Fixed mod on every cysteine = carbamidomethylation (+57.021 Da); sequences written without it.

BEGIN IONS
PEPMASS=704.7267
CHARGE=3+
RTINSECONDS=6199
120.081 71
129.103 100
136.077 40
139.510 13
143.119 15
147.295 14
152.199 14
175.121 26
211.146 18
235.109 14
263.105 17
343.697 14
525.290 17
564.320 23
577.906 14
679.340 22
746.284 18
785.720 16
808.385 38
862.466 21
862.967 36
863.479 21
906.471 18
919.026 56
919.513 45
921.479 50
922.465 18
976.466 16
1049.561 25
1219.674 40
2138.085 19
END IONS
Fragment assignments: 175.121 y(1), 564.320 y(4), 679.340 y(5), 808.385 y(6), 921.479 y(7), 1049.561 y(8), 525.290 y(8)²⁺, 1219.674 y(10), 862.466 y(14)²⁺, 919.026 y(15)²⁺, 235.109 internal-DF-CO, 263.105 internal-DF, 120.081 F immonium, 136.077 Y immonium, 862.967 y(14)²⁺ M+1
Plausible peptides:
#1 M(+15.99)KLDYILGLKIEDFLER - 0.90
Modified residues: oxidation on M1
Formula: C97H158N22O28S
Calculated mass: 2111.1337 Da
Mass error: +11.6 ppm
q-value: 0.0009
From protein: Small ribosomal subunit protein uS4 (RPS9, P46781)
Organism: Homo sapiens
Measured neutral mass: 2111.158 Da

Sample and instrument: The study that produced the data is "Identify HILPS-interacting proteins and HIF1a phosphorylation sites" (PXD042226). The specimen is from Homo sapiens. The protein sample was treated with trypsin for digestion. Fragment spectra were generated by HCD and measured on Q Exactive.